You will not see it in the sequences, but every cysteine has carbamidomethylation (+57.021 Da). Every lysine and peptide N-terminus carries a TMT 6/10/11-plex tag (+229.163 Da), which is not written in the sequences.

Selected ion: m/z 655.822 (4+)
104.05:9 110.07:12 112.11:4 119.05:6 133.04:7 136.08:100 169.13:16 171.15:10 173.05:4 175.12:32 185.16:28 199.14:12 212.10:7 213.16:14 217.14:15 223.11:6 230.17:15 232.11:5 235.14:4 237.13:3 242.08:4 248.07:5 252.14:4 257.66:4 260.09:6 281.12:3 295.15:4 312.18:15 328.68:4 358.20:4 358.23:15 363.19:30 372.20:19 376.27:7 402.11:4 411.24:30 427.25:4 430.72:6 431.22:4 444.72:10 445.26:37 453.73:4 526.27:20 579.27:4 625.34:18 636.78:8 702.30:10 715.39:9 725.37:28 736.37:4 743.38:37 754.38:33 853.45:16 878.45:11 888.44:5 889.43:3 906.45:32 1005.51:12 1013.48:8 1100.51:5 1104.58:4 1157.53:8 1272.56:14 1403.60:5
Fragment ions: y(1) = 175.12, y(2) = 312.18, y(3) = 411.24, y(4) = 526.27, y(5) = 625.34, y(6) = 754.38, y(7) = 853.45, y(8) = 1013.48, y(9) = 1100.51, y(10) = 1157.53, y(10) 2+ = 579.27, y(11) = 1272.56, y(11) 2+ = 636.78, y(12) = 1403.60, y(12) 2+ = 702.30, b(1) = 358.23, b(2) = 445.26, b(5) = 743.38, b(6) = 906.45, b(7) = 1005.51, b(8) = 1104.58, y(2)-NH3 = 295.15, y(6)-H2O = 736.37, b(2)-H2O = 427.25, b(5)-H2O = 725.37, b(6)-H2O = 888.44, b(6)-NH3 = 889.43, a(5) = 715.39, a(6) = 878.45, int(VV-CO) = 171.15, int(N[Deamidated]G) = 173.05, int(VI-CO) = 185.16, int(VV) = 199.14, int(PN) = 212.10, int(VI) = 213.16, int(VH) = 237.13, int(N[Deamidated]GS-H2O) = 242.08, int(SC) = 248.07, int(N[Deamidated]GS) = 260.09, imm M = 104.05, imm H = 110.07, imm C(cam) = 133.04, imm Y = 136.08, tag ion = 230.17
ID: QSPNSYVVIMN[Deamidated]GSCVEVDVHR, 99%
PTMs: deamidation on N11
Backbone bonds with an ion: 18 of 20
Observed mass: 2619.259 Da
Residues whose order the peaks leave open: P3-S5

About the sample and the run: The sample comes from Mus musculus. Recorded for this sample: material: CD4+ T cell blasts; extract: streptavidin affinity purification; mixed: p110δ-AviTag vs control pull-down, unstimulated vs TCR-stimulated. The peptides result from digestion with trypsin. Instrument: Q Exactive Plus (fragmentation by HCD).